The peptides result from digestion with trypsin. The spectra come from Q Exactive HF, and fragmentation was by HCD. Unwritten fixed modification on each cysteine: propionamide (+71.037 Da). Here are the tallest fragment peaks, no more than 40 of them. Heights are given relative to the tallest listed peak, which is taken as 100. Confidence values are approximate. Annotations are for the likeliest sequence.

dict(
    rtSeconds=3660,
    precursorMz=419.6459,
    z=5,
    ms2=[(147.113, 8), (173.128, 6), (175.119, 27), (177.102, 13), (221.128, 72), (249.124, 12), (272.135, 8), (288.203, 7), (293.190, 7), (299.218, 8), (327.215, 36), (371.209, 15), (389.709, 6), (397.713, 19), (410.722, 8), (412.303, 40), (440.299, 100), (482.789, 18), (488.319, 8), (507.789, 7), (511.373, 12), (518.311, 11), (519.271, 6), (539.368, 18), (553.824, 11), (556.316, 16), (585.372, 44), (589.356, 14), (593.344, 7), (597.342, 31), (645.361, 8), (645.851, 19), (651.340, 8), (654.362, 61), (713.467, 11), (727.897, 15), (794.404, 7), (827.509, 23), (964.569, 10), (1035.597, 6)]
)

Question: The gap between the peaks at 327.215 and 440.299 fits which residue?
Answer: The gap equals 113.084 and corresponds to leucine or isoleucine (L/I), which has a residue mass of 113.084.

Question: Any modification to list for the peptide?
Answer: The answer is no.

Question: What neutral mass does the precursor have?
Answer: M = (m/z − 1.00728) × 5 = 2093.193 Da.

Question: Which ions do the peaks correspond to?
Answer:
440.299: b(4)
221.128: internal-TF-CO
654.362: y(12)^2+
585.372: y(5)
412.303: a(4)
327.215: b(3)
597.342: y(11)^2+
175.119: y(1)
827.509: y(7)
645.851: y(12)-NH3^2+
539.368: b(5)
482.789: y(8)^2+
727.897: y(13)^2+
511.373: a(5)
249.124: internal-TF
518.311: y(9)^2+
553.824: y(10)^2+
713.467: y(6)
964.569: y(8)
488.319: y(4)
299.218: a(3)
645.361: y(12)-H2O^2+
293.190: y(5)^2+
288.203: y(2)
1035.597: y(9)

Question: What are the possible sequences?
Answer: RVALVTFNSAAHNKPSLIR (very strong, 99%)

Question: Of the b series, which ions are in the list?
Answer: b3, b4 and b5.

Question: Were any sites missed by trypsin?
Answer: 1: after R1.

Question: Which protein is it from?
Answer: Cullin-associated NEDD8-dissociated protein 1 (CAND1, Q86VP6), residues 1024 to 1042.